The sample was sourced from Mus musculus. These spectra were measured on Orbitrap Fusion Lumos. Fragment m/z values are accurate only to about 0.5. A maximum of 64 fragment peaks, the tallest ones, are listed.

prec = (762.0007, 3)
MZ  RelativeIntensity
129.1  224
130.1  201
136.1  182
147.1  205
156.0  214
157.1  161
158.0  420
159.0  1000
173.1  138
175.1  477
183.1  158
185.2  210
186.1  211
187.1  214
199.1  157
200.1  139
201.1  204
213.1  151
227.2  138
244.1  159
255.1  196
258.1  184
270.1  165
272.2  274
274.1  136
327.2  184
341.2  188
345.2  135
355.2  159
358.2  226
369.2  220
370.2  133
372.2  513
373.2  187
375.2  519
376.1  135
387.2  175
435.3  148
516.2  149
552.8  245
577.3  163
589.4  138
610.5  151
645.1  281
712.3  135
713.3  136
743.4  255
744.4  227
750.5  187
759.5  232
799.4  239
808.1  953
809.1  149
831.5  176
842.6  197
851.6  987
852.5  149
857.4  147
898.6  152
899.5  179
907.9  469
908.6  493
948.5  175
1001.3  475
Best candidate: NAWLSPNDS[+79.9663]DRELESDLSR 85% or NAWLS[+79.9663]PNDSDRELESDLSR 15%
Same sequence; the site is what is uncertain.
Modifications: phosphorylation on S9
Calculated mass: 2282.9805 Da
Error: -0.1 ppm
Explained intensity: 51%
Protein match: Protein unc-13 homolog C (Unc13c, Q8K0T7)
Position in protein: 442-460
Species: Mus musculus
Measured neutral mass: 2282.980 Da
Stretches of unproven order: N1-A2, L4-S9, E12-E14, S15-D16, L17-S18
Ion assignments (top candidate): 158.0 a_2, 159.0 imm. W, 175.1 y_1, 186.1 b_2, 244.1 y_2-H2O, 355.2 b_3-NH3, 358.2 y_3-NH3, 372.2 b_3, 373.2 b_3 13C, 375.2 y_3, 376.1 y_3 13C, 552.8 y_9(2+), 577.3 y_5, 610.5 y_10(2+), 645.1 y_11-H3PO4(2+), 759.5 y_13-H3PO4(2+), 808.1 y_13(2+) or y_14-H3PO4(2+), 851.6 y_15-H3PO4(2+), 907.9 y_16-H3PO4(2+), 948.5 y_8, 1001.3 y_17-H3PO4(2+)